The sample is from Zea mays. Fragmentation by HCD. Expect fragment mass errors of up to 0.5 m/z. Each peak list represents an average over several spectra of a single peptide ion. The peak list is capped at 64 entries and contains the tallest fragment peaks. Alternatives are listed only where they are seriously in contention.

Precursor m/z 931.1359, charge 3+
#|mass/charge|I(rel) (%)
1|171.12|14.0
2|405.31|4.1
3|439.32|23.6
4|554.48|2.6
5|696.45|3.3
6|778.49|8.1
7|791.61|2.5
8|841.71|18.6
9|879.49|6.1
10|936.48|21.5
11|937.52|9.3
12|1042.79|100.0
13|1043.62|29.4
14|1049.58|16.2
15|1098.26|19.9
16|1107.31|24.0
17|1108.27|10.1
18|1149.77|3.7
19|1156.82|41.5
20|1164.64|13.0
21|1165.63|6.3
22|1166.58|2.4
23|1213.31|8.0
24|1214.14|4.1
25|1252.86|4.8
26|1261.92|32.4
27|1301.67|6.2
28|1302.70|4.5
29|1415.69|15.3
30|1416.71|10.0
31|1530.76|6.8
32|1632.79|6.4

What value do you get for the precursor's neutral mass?
The value is 2790.386 Da, the product of (m/z − 1.00728) and 3.

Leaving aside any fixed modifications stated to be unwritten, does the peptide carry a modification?
Yes. To report: carbamidomethylation on C21.

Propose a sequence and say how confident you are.
GLVPIVEPEILTDGGHDIGTC(cam)AAATER
Certainty: very high, 99%

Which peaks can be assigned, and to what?
y3 405.31, y7 778.49, y8 879.49, y9 936.48, y10 1049.58, y11 1164.64, y12 1301.67, y14 1415.69, y15 1530.76, y20 2+ 1042.79, y21 2+ 1107.31, y22 2+ 1156.82, y23 2+ 1213.31, y24 3+ 841.71, b2 171.12, y21-H2O 2+ 1098.26, y24-H2O 2+ 1252.86, b23-H2O 2+ 1149.77, y24 2+ or b12 1261.92, y9 iso1 937.52, y11 iso1 1165.63, y12 iso1 1302.70, y14 iso1 1416.71

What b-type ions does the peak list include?
b2.

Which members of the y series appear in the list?
y3, y7, y8, y9, y10, y11, y12, y14, y15, y20, y21, y22, y23 and y24.